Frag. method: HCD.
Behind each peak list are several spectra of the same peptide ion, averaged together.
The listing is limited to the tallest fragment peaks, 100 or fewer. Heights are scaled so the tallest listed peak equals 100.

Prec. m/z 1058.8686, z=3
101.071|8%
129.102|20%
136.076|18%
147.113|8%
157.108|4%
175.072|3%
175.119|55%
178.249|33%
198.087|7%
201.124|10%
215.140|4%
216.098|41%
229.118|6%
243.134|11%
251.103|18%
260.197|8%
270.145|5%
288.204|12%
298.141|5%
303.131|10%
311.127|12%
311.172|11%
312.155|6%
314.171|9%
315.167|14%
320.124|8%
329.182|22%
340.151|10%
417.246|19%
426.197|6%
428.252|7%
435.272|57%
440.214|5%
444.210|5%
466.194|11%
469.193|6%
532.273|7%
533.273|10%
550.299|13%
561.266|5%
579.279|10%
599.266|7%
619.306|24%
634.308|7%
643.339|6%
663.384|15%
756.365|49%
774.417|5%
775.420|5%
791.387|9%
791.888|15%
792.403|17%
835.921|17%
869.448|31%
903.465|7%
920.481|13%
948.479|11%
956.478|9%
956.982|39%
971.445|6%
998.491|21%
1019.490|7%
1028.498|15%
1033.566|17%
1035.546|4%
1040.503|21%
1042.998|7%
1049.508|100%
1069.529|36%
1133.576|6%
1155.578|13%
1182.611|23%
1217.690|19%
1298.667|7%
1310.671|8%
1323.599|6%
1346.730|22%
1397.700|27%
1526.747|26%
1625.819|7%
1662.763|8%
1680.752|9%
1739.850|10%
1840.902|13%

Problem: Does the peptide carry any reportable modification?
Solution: No, none to report.

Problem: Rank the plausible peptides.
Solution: YSSQLSQVQSLITNVESQLAEIHSDLER, very strong

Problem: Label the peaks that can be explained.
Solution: y1 (175.119) | y3 (417.246) | y4 (532.273) | y5 (619.306) | y6 (756.365) | y7 (869.448) | y8 (998.491) | y9 (1069.529) | y10 (1182.611) | y11 (1310.671) | y12 (1397.700) | y13 (1526.747) | y14 (1625.819) | y15 (1739.850) | y16 (1840.902) | y23²⁺ (1298.667) | b2 (251.103) | b4 (466.194) | b5 (579.279) | y1-H2O (157.108) | b3-H2O (320.124) | b5-H2O (561.266) | internal SSQ (303.131) | internal SQL-H2O (311.172) | internal LAE (314.171) | internal SQV (315.167) | internal SQL (329.182) | internal LSQV (428.252) | internal TNVE (444.210) | imm. Q (101.071) | imm. Y (136.076)

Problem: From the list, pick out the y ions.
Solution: y1, y3, y4, y5, y6, y7, y8, y9, y10, y11, y12, y13, y14, y15, y16 and y23.